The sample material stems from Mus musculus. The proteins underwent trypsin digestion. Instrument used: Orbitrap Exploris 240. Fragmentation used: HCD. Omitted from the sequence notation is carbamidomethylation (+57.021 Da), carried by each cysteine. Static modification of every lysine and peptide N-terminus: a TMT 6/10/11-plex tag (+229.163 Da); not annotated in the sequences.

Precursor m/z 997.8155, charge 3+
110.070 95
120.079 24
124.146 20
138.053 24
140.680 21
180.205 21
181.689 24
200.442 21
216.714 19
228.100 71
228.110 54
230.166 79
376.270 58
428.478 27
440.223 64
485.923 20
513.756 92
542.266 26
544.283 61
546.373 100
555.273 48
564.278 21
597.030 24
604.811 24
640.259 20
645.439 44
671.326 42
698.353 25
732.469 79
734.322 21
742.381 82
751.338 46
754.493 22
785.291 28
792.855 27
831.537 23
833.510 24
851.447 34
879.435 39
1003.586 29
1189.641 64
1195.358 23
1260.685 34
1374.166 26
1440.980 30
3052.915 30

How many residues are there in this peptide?
Residues: 24.

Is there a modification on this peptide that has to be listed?
The answer is no.

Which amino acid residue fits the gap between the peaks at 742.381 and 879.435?
Peak-to-peak difference 137.054; matches histidine (H), residue mass 137.059.

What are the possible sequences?
ANEPTHFTVDCTEAGEGDVSVGIK - almost certain

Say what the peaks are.
immonium H = 110.070, immonium F = 120.079, whole tag = 230.166, y1 = 376.270, b6^2 = 440.223, b7^2 = 513.756, b3 = 544.283, y3 = 546.373, b8-H2O^2 = 555.273, b8^2 = 564.278, b9-H2O^2 = 604.811, y4 = 645.439, b10^2 = 671.326, y5 = 732.469, b5 = 742.381, b11^2 = 751.338, b12-H2O^2 = 792.855, y6 = 831.537, a6 = 851.447, b6 = 879.435, y8 = 1003.586, y10 = 1189.641, y11 = 1260.685

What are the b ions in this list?
b3, b5, b6, b7, b8, b10 and b11.

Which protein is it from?
Filamin-B (Flnb, Q80X90), residues 759 to 782.

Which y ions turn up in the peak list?
y1, y3, y4, y5, y6, y8, y10 and y11.

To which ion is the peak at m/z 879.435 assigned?
mz=879.435; ion=b6; description=the first 6 residues (ANEPTH), charge 1+